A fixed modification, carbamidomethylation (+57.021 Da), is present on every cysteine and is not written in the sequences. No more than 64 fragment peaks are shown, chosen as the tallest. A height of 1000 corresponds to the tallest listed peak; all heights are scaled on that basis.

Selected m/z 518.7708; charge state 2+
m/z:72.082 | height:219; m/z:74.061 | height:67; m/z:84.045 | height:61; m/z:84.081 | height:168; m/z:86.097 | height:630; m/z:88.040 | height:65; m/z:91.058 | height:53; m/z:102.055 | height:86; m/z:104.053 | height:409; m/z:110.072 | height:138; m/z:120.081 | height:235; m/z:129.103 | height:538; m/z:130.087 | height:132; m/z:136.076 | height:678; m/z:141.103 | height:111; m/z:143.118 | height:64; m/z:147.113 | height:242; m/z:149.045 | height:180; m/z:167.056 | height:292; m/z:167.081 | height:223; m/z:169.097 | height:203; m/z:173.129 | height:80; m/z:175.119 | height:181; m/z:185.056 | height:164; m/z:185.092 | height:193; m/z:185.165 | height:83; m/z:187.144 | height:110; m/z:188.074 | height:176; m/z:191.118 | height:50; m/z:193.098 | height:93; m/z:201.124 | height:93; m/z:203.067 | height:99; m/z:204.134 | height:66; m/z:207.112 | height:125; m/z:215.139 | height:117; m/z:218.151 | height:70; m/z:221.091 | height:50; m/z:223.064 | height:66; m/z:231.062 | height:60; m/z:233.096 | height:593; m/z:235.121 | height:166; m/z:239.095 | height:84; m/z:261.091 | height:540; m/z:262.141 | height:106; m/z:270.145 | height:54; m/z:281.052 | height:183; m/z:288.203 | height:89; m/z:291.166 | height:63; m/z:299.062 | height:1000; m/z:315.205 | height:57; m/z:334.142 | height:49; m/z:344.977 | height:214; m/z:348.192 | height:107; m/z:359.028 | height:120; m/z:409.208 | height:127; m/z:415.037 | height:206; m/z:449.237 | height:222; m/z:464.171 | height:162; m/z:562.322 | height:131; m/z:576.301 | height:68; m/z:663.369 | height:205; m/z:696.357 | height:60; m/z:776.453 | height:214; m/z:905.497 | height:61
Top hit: MELTITGSGK
Match probability: 99%
Formula: C43H77N11O16S
Monoisotopic mass: 1035.5270 Da
Bond coverage: 9 of 9
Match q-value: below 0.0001
Measured neutral mass: 1035.527 Da
Order taken from the database: none
Labelled peaks: Imm-L/I = 86.097, a2 = 233.096, b2 = 261.091, y1-18 = 129.103, Imm-M = 104.053, y1 = 147.113, y5 = 449.237, y8 = 776.453, y7 = 663.369, Imm-K-17 = 84.081, y1-17 = 130.087, y6 = 562.322, y4 = 348.192, Imm-E = 102.055, Imm-T = 74.061, y2 = 204.134, y3 = 291.166, y9 = 905.497, Imm-E-18 = 84.045

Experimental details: Proteins were subjected to digestion with trypsin. The mass spectrometer used was Q Exactive HF-X, with HCD as the fragmentation method.